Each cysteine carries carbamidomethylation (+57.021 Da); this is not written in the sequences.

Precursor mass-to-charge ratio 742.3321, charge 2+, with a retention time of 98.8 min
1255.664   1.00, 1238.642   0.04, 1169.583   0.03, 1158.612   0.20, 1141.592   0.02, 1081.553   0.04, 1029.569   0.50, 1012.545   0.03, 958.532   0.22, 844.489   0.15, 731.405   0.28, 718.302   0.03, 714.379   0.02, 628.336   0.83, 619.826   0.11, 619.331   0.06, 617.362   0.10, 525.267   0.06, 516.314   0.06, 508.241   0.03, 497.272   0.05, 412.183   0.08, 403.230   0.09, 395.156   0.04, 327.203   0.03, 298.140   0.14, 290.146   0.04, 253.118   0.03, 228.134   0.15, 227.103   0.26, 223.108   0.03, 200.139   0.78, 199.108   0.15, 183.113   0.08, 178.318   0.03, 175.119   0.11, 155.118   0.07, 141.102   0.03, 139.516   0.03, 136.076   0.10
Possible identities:
1. NLVCACPSIESYA (prob. 45%)
2. NLVCACPSLESYA (prob. 45%)
The I/L forms fit the peaks equally well.
Observed mass: 1482.650 Da
Peak assignments, taking the likeliest candidate:
- 200.139: a2
- 228.134: b2
- 136.076: imm(Y)
- 253.118: y2
- 327.203: b3
- 718.302: b6
Likely also present: NIPEANLNTILDR (2+), giving y1 175.119, y2 290.146, y3 403.230, y4 516.314, b5 525.267, y5 617.362, y6 731.405, y7 844.489, y8 958.532, y9 1029.569, y10 1158.612, y11 1255.664

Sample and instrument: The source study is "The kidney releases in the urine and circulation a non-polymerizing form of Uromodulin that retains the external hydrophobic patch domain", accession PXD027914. The sample: organism: Homo sapiens; method: Orbitrap Fusion Lumos, trypsin digest, EThcD. The peptides come from proteins digested with trypsin. Fragmented using HCD.